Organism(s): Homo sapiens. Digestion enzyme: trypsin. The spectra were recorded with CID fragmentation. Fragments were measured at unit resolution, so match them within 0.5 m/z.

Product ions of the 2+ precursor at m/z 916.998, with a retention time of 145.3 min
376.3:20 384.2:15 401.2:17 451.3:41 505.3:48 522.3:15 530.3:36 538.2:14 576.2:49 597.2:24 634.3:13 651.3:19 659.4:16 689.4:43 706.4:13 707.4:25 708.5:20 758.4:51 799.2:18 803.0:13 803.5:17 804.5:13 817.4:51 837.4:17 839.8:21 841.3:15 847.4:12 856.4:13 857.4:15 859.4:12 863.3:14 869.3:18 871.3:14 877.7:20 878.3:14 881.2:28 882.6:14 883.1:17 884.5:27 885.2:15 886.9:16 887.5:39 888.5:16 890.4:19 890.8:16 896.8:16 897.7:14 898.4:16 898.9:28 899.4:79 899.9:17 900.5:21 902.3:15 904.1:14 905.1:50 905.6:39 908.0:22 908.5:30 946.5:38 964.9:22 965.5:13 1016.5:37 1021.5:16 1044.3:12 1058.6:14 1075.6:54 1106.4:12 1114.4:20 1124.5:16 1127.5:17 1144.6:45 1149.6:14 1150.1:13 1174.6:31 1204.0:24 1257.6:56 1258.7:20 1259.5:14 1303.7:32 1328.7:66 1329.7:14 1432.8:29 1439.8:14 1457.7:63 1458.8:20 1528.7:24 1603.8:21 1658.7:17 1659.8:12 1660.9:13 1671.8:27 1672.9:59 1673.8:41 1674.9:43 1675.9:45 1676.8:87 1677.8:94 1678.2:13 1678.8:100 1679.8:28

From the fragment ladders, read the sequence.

Precursor at m/z 916.998 and 2+, hence neutral mass 1831.981 Da.

y series from the C-terminal end, starting value H2O + H+ (19.018):
y 401.2: +382.2 = a gap, not read here
y 530.3: +129.1 = E
y 659.4: +129.1 = E
y 758.4: +99.0 = V
y 887.5: +129.1 = E
y 1016.5: +129.0 = E
y 1144.6: +128.1 = Q
y 1257.6: +113.0 = L/I
y 1328.7: +71.1 = A
y 1457.7: +129.0 = E
Interval from the last y ion to the full peptide (MH+): 375.3 = A with the terminal +304.21

b series, reading in from the N-terminus, initial value a proton (1.007):
b1 376.3: +375.3 = A with the terminal +304.21
b2 505.3: +129.0 = E
b3 576.2: +70.9 = A
b4 689.4: +113.2 = L/I
b5 817.4: +128.0 = Q
b6 946.5: +129.1 = E
b7 1075.6: +129.1 = E
b8 1174.6: +99.0 = V
b9 1303.7: +129.1 = E
b10 1432.8: +129.1 = E
b12 1658.7: +225.9 = tentatively E + P, or L/I + L/I, order unknown
Delta mass, final b ion to full peptide (MH+ minus water): 156.3 = R

These steps get as far as [TMTpro]-AEALQEEVEE(225.9 Da)R, leaving the gaps open. L = Leu or Ile.

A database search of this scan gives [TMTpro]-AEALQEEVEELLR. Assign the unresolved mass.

225.9 = LL (calculated 226.168)
Calculated mass 1831.985 Da; observed 1831.981 Da.

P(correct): 99%
Fragment annotation:
ion	m/z
b1	376.3
y3-17	384.2
y3	401.2
b2	505.3
y4	530.3
b3	576.2
y5	659.4
b4	689.4
y6	758.4
b5	817.4
y7	887.5
y7 M+1	888.5
parent-18^2	908.0
b6	946.5
y8	1016.5
b7-17	1058.6
b7	1075.6
y9-17	1127.5
y9	1144.6
b8	1174.6
y10	1257.6
y10 M+1	1258.7
b9	1303.7
y11	1328.7
y11 M+1	1329.7
b10	1432.8
y12	1457.7
y12 M+1	1458.8
b11-17	1528.7
b12	1658.7
b12 M+1	1659.8